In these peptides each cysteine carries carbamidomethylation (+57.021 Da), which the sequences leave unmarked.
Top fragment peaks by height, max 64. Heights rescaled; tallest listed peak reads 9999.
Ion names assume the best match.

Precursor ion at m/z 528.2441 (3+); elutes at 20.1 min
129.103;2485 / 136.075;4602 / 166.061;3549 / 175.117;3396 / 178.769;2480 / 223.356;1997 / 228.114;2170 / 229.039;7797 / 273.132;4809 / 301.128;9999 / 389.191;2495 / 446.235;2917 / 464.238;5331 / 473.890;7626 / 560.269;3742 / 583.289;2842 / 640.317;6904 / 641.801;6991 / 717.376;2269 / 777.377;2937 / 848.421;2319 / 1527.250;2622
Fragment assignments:
136.075 → Y immonium
175.117 → y1
273.132 → a2
301.128 → b2
389.191 → y7²⁺
446.235 → y4
473.890 → y13³⁺
560.269 → y11²⁺
583.289 → y5
640.317 → y6
641.801 → y12²⁺
777.377 → y7
848.421 → y8
Hits:
1) YHYEAAAHGHDGVR | 0.99
Modifications: none
Chemical formula: C69H95N23O21
Theoretical neutral mass: 1581.7073 Da
Intensity explained: 67%
Bonds covered: 9 of 13
Species: Homo sapiens
Residues whose order the peaks leave open: E4-A6, D11-V13

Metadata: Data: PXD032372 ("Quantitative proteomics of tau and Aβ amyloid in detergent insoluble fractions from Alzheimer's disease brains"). The origin of the sample is Homo sapiens. Protease used: trypsin. Instrument: Orbitrap Eclipse, HCD.